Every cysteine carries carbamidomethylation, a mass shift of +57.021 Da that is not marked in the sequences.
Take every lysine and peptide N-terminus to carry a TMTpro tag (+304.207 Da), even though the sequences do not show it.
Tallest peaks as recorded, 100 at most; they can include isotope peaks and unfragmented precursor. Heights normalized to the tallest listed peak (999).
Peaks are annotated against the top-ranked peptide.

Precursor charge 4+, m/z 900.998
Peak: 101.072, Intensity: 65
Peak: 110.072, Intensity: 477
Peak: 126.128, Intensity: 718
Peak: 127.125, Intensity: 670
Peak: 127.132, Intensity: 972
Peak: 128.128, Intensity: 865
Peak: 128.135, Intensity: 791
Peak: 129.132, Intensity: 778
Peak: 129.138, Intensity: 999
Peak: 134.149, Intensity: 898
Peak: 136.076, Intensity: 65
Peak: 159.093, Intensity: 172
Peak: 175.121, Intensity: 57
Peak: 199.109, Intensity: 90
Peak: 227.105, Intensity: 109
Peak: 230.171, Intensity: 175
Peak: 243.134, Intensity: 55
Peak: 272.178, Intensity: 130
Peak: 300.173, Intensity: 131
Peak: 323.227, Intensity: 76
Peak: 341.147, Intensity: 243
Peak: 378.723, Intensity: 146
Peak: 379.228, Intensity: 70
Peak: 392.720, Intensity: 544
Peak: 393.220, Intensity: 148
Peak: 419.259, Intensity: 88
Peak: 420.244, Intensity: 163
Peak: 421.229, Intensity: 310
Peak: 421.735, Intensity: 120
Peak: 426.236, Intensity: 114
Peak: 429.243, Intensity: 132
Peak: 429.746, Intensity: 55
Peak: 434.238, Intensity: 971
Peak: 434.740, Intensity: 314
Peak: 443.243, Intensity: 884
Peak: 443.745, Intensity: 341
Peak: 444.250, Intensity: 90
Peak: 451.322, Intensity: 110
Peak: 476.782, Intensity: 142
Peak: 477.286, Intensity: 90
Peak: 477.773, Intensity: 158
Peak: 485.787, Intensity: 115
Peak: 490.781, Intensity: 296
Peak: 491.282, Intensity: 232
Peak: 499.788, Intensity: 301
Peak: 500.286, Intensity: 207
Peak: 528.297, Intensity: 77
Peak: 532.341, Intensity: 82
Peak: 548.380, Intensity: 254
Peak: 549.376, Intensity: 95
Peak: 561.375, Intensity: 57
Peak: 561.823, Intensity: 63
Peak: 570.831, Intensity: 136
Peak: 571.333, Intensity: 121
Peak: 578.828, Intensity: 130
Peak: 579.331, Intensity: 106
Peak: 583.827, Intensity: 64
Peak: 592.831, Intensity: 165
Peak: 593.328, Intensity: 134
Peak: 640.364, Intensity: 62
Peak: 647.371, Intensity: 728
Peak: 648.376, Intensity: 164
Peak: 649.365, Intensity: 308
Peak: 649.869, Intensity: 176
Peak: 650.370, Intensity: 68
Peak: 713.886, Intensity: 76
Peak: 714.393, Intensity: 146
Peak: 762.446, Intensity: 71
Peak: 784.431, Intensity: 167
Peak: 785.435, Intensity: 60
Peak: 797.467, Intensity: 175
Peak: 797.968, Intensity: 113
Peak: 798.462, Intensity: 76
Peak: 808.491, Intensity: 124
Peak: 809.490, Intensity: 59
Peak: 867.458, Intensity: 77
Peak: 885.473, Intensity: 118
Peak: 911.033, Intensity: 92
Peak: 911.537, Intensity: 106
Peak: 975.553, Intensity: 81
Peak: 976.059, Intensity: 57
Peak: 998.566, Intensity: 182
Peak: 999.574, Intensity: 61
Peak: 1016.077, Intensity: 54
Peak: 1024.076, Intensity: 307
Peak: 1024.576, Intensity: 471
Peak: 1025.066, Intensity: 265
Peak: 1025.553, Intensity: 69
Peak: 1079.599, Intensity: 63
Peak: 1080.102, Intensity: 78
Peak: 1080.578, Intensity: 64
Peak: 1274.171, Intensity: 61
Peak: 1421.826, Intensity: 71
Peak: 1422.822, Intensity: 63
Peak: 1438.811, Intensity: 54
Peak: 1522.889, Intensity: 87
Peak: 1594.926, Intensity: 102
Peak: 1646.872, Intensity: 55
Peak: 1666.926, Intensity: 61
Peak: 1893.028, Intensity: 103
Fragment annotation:
- 451.322: y(1)
- 548.380: y(2)
- 808.491: y(4)
- 1421.826: y(9)
- 1522.889: y(10)
- 797.467: y(11)^2
- 911.033: y(13)^2
- 975.553: y(14)^2
- 1024.076: y(15)^2
- 419.259: b(1)
- 532.341: b(2)
- 647.371: b(3)
- 784.431: b(4)
- 392.720: b(4)^2
- 885.473: b(5)
- 443.243: b(5)^2
- 998.566: b(6)
- 499.788: b(6)^2
- 592.831: b(7)^2
- 649.365: b(8)^2
- 713.886: b(9)^2
- 1079.599: y(16)-17^2
- 867.458: b(5)-18
- 434.238: b(5)-18^2
- 490.781: b(6)-18^2
- 583.827: b(7)-18^2
- 640.364: b(8)-18^2
- 199.109: int(PE-28)
- 227.105: int(PE)
- 243.134: int(LE)
- 272.178: int(LW-28)
- 300.173: int(LW)
- 341.147: int(PEN)
- 101.072: Q immonium
- 110.072: H immonium
- 136.076: Y immonium
- 159.093: W immonium
- 126.128: tag reporter
- 127.125: tag reporter
- 127.132: tag reporter
- 128.128: tag reporter
- 128.135: tag reporter
- 129.132: tag reporter
- 129.138: tag reporter
- 134.149: tag reporter
- 393.220: b(4)^2 iso1
- 434.740: b(5)-18^2 iso1
- 443.745: b(5)^2 iso1
- 444.250: b(5)^2 iso2
- 491.282: b(6)-18^2 iso1
- 500.286: b(6)^2 iso1
- 593.328: b(7)^2 iso1
- 648.376: b(3) iso1
- 649.869: b(8)^2 iso1
- 650.370: b(8)^2 iso2
- 785.435: b(4) iso1
- 797.968: y(11)^2 iso1
- 809.490: y(4) iso1
- 911.537: y(13)^2 iso1
- 976.059: y(14)^2 iso1
- 999.574: b(6) iso1
- 1024.576: y(15)^2 iso1
- 1080.102: y(16)-17^2 iso1
- 1422.822: y(9) iso1
Rank 1: NIDHTLWLEQPENIATCIALRPYPK
Confidence: 0.99
Theoretical neutral mass: 3599.9420 Da | Backbone bonds with an ion: 18 of 24 | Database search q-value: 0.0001 | Taxon: Mus musculus | Measured neutral mass: 3599.963 Da | Residues whose order the peaks leave open: N13-I14, C17-R21, P22-Y23

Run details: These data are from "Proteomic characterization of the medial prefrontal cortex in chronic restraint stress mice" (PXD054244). Derived from Mus musculus. The sample: material: medial prefrontal cortex. Digested with trypsin. Spectra from Orbitrap Fusion Lumos.